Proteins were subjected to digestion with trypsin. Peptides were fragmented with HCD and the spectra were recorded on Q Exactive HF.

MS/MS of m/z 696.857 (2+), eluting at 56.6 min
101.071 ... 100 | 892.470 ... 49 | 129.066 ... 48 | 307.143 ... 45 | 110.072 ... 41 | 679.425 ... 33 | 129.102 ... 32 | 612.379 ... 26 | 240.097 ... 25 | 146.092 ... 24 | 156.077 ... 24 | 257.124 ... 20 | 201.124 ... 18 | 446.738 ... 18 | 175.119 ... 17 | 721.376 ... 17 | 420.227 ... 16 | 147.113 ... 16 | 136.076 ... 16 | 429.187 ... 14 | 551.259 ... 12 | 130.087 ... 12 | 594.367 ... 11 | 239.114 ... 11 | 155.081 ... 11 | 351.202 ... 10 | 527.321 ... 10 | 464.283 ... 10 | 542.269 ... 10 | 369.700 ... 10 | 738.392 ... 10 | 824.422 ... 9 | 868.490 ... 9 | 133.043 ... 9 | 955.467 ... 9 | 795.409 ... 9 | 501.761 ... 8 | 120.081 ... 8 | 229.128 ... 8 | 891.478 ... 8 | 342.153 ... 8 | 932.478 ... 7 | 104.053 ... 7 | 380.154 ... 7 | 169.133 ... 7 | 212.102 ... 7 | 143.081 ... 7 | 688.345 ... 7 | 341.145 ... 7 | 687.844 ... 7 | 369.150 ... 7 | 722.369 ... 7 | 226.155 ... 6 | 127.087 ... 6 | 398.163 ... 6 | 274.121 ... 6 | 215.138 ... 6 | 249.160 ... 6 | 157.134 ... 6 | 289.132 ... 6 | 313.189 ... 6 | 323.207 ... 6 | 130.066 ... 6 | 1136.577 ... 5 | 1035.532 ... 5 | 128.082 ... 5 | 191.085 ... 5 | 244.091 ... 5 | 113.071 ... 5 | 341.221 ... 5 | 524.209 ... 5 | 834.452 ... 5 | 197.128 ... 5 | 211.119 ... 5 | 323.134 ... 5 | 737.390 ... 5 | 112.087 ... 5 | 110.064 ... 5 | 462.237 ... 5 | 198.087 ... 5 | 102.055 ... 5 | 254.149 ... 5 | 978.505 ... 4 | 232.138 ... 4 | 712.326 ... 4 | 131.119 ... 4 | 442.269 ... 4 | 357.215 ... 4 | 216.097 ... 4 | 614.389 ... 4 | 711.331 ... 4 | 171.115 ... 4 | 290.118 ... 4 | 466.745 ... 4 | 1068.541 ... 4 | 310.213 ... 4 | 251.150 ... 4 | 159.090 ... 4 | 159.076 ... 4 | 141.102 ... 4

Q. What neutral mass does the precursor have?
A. The value is 1391.699 Da, the product of (m/z − 1.00728) and 2.

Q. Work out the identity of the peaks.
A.
147.113,y1 +K
307.143,y2 +C[Carbamidomethyl]
420.227,y3 +I
721.376,y6 +GLM
834.452,y7 +L
891.478,y8 +G
978.505,y9 +S
1035.532,y10 +G
1136.577,y11 +T
257.124,b2 +QQ
129.102,y1-H2O
130.087,y1-NH3
289.132,y2-H2O
290.118,y2-NH3
239.114,b2-H2O
240.097,b2-NH3
341.145,b3-NH3
398.163,b4-NH3
712.326,b8-NH3
824.422,b9-H2O
955.467,b10-H2O
1068.541,b11-H2O
101.071,a1
229.128,a2
687.844,p-H2O++
688.345,p-NH3++
104.053,Imm-M
133.043,Imm-C(cam)

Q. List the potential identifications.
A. QQTGSGLGLMIC[Carbamidomethyl]K, 0.90

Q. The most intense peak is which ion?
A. m/z 101.071: a1, the first residue (Q), charge 1+, minus CO.

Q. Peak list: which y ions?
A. y1, y2, y3, y6, y7, y8, y9, y10 and y11.

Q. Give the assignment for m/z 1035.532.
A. m/z 1035.532 = y10; the last 10 residues (GSGLGLMICK), charge 1+.